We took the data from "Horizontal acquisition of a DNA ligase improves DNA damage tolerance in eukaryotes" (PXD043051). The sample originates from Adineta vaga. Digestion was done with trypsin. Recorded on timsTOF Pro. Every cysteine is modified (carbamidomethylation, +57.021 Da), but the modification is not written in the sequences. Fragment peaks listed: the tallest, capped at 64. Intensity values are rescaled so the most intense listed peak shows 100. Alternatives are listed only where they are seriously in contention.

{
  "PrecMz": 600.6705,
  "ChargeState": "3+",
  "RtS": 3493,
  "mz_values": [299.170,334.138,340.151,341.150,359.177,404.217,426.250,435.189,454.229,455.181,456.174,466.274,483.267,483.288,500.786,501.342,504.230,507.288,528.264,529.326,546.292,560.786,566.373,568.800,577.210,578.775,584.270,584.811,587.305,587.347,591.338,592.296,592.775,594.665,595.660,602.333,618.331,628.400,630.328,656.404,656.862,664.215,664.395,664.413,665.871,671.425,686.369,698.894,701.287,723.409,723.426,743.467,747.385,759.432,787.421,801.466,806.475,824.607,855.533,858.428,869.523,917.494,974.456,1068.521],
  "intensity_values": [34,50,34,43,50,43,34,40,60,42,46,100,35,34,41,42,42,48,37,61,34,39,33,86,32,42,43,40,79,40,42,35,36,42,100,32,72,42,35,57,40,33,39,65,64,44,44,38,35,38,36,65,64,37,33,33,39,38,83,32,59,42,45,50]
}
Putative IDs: {"RLPNLEEFHVVYGVK": 0.90}
Modifications: none
Chemical formula: C84H130N22O22
Calculated mass: 1798.9730 Da
Precursor mass error: +9.2 ppm
Matched intensity: 14%
Bond coverage: 5 of 14
Order not fixed by the main ion series: R1-E6, E7-F8, Y12-K15
Interpreted peaks:
y4	466.274
y6	664.395
y7	801.466
b6	723.409
b9 2+	568.800
b10 2+	618.331
parent-H2O 3+	594.665